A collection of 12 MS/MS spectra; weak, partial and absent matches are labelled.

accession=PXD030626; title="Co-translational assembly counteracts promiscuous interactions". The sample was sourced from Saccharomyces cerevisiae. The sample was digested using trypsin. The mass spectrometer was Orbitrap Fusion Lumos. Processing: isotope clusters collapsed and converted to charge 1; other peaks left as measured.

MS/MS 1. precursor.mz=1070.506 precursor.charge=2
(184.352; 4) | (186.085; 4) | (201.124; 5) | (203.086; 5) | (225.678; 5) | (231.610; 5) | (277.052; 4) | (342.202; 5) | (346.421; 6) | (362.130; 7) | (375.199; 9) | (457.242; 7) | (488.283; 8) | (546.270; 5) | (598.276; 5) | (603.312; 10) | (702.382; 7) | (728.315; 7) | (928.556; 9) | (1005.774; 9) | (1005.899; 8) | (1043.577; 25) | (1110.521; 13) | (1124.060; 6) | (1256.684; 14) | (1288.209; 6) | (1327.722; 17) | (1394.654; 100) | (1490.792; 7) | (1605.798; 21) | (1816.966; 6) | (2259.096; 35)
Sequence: not identified

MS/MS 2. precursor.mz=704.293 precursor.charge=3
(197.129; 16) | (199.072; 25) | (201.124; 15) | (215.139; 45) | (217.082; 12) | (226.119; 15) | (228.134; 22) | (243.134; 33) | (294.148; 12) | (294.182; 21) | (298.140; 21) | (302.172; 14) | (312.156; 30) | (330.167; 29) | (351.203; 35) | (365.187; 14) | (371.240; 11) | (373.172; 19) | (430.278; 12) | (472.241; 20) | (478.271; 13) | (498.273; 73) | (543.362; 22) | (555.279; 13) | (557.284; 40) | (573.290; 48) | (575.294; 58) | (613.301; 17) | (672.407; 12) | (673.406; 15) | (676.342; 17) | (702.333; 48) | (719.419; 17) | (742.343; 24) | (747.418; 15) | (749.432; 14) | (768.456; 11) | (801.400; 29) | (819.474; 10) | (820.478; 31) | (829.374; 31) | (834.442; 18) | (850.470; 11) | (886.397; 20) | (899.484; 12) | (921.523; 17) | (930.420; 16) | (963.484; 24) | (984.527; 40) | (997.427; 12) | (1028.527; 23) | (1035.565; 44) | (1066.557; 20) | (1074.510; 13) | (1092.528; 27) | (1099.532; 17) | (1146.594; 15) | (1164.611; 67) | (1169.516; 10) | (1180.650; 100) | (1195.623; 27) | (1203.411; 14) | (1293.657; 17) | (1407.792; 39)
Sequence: unidentified

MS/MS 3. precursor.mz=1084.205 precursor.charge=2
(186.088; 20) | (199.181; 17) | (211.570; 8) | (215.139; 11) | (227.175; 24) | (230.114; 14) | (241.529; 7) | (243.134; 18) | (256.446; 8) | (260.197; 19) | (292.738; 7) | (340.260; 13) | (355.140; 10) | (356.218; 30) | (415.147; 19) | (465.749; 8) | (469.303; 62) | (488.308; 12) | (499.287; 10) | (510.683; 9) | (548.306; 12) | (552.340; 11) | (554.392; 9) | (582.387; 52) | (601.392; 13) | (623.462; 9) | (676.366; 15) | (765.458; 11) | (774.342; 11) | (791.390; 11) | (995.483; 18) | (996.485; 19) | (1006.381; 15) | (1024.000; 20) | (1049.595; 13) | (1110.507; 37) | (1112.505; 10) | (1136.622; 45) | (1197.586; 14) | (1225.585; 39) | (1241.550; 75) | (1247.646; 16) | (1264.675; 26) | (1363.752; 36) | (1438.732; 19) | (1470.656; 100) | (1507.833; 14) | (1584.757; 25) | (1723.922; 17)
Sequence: unknown

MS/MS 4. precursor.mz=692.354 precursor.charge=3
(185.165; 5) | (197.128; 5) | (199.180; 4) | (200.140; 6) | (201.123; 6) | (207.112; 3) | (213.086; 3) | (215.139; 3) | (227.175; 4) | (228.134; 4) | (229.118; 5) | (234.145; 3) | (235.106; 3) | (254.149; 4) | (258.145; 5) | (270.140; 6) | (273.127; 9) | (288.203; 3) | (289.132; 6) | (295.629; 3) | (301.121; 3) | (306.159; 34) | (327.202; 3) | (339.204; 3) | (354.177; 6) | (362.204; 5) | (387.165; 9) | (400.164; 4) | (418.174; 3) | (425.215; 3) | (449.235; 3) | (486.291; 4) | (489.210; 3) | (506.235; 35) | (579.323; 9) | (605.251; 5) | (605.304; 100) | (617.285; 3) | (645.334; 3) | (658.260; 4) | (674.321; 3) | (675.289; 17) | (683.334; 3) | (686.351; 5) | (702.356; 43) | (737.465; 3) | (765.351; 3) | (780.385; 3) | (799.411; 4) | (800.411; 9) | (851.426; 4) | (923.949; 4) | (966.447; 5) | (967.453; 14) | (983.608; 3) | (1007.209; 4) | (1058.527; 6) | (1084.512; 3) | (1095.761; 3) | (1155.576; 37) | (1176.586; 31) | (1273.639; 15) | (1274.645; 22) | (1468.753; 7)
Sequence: not identified

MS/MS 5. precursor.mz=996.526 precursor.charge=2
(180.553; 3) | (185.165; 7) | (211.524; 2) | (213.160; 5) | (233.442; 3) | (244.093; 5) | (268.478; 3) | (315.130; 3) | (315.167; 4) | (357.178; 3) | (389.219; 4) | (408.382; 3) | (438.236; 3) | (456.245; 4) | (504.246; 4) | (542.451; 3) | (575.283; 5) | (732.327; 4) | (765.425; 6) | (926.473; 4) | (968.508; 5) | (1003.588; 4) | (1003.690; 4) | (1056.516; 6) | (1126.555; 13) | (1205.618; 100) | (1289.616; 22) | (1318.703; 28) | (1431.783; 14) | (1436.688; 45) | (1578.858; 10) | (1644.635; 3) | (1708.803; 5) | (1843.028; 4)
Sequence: GAFERILEYSTSYLKSK
ID confidence: 25%
Annotated peaks: b10-NH3++ 575.28 | y10 1205.62 | y11 1318.70 | y12 1431.78

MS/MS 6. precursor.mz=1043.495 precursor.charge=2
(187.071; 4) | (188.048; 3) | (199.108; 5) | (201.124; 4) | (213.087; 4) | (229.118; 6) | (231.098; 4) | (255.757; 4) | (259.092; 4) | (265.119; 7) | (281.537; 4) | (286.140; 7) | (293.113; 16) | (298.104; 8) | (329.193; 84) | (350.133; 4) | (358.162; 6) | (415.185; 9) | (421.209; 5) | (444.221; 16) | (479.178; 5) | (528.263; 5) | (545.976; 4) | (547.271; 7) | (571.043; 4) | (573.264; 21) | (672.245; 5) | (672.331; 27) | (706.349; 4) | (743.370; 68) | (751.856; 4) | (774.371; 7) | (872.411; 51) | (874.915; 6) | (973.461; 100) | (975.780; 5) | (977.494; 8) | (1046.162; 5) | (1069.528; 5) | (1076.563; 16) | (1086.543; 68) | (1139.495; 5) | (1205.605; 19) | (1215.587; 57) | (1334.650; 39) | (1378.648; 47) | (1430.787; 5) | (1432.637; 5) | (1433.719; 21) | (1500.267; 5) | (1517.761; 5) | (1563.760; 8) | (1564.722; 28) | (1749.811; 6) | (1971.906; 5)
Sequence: not identified

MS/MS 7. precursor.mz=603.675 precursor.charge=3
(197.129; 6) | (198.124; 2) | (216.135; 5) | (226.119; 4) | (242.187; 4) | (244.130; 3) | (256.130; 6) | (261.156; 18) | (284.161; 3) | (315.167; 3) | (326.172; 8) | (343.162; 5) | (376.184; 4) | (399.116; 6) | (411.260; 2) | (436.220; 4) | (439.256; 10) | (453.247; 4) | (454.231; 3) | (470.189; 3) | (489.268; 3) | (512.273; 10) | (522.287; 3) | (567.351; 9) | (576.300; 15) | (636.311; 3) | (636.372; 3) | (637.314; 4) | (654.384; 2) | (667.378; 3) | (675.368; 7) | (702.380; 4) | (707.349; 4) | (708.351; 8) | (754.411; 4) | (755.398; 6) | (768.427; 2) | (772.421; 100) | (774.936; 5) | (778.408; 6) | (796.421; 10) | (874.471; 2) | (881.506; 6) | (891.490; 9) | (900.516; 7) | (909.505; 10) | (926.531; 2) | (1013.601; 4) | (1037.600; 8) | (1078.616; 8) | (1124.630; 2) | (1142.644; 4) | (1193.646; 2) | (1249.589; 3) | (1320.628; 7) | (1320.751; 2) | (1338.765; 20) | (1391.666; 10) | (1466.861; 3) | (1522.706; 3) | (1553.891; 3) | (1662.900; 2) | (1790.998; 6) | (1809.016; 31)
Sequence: no confident match

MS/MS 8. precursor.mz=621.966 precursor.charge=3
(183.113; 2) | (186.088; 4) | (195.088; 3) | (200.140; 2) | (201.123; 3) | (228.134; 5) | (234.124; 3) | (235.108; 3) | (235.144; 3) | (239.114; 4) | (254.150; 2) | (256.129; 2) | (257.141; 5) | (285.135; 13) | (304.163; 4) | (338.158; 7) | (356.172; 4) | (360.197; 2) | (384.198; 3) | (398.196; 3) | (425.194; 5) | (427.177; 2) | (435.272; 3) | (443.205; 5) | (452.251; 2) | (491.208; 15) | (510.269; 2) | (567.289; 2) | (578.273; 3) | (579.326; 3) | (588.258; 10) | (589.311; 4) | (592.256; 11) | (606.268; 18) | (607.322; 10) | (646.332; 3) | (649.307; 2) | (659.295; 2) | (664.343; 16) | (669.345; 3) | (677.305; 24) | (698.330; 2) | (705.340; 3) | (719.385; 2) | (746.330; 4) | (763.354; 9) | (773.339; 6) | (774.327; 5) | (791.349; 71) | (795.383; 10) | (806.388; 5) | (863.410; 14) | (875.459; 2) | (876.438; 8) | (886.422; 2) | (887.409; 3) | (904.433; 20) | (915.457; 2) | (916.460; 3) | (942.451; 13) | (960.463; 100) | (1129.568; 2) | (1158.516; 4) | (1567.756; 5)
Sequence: unidentified

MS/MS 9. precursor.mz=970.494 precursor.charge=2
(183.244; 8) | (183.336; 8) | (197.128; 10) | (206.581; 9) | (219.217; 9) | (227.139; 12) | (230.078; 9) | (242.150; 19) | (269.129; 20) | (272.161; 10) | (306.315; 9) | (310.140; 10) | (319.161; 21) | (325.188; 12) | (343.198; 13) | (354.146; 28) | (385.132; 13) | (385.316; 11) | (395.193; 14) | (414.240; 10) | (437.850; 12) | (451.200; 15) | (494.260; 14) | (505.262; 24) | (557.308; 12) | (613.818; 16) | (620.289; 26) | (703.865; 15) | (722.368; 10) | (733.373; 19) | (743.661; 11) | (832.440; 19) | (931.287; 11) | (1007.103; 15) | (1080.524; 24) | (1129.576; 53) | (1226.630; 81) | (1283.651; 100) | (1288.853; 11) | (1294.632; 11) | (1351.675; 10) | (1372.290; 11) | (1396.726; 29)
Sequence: not identified

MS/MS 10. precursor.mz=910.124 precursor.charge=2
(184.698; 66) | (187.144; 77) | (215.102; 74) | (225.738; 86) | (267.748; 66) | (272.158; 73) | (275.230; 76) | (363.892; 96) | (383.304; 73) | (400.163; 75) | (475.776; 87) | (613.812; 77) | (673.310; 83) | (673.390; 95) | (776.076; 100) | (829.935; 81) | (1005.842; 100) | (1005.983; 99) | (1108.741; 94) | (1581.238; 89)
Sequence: no confident match

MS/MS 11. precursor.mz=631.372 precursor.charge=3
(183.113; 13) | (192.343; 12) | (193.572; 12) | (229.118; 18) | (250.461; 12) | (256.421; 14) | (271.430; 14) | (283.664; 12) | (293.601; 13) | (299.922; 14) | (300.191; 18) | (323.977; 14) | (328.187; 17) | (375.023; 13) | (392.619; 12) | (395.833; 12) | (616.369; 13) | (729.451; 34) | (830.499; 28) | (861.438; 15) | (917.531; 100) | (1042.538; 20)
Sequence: unknown

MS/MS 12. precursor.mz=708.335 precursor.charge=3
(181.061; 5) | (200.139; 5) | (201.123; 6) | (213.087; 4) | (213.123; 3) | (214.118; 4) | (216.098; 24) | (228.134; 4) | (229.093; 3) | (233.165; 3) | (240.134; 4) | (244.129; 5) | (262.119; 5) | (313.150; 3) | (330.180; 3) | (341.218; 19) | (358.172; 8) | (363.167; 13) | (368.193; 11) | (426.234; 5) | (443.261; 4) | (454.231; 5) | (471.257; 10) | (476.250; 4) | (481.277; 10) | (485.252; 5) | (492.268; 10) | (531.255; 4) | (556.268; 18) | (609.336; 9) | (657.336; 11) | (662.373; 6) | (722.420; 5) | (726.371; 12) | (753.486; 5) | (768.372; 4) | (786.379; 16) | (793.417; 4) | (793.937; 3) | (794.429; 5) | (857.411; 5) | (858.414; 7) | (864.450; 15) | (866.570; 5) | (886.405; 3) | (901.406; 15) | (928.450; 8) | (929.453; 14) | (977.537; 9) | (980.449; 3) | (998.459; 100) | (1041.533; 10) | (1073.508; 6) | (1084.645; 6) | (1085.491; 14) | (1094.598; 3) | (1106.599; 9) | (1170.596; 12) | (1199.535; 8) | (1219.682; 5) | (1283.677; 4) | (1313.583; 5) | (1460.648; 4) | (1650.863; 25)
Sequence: not identified